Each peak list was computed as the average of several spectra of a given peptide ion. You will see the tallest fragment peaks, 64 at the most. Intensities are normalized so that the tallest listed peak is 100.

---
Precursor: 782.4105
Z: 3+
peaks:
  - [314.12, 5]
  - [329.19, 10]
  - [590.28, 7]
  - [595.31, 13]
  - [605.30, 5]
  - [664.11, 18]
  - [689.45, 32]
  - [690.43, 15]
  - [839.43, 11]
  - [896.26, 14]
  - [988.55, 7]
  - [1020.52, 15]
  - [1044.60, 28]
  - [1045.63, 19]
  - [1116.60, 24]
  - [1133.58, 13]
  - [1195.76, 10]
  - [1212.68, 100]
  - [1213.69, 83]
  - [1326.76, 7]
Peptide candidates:
1. ANVDEYVTQLPAGANLALMVQK - tentative
Explained peaks:
689.45 → y6
1044.60 → y10
1212.68 → y12
1020.52 → b9
1133.58 → b10
1195.76 → y12-NH3
1116.60 → b10-NH3
690.43 → y6 isotope
1045.63 → y10 isotope
1213.69 → y12 isotope

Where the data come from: The sample analysed here came from Escherichia coli. The experiment used HCD for fragmentation. Fragment tolerance: 0.5 m/z.